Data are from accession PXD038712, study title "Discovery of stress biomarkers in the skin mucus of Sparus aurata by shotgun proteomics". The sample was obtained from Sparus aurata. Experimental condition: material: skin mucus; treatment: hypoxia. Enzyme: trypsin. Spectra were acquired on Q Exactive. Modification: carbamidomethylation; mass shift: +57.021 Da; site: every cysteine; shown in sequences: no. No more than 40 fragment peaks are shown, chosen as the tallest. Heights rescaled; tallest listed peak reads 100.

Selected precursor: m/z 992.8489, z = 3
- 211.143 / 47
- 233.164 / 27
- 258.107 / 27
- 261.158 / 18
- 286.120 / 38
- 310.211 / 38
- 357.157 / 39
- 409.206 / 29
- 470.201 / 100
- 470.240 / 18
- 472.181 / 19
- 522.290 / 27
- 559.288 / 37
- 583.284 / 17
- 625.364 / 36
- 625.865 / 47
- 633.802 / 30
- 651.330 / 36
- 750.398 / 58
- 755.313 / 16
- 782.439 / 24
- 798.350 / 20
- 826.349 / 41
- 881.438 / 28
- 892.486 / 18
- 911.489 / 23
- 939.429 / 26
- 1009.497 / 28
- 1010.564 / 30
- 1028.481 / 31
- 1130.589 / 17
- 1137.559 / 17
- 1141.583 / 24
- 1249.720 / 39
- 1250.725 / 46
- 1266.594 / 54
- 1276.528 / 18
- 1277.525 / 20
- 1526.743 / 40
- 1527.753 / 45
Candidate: FLPPDVLEVMQQEPIVLPAWDPMGALA (0.90)
Modifications: none; Elemental formula: C139H214N30O38S2; Mass error: +2.4 ppm; Cleavages seen: 7 of 26; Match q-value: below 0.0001; Protein match: Bleomycin hydrolase (BLMH, A0A671WIL6); Location: 434-460; Protein's organism: Sparus aurata; Order not fixed by the main ion series: F1-L2, P3-L7, V9-M10, Q11-E13, P14-L17, P18-D21, P22-A27
Peak identities:
233.164 → a2+
261.158 → b2+
559.288 → y6+
782.439 → b7+
911.489 → b8+
1028.481 → y10+
1141.583 → b10+
1526.743 → b13+
1527.753 → b13+ 13C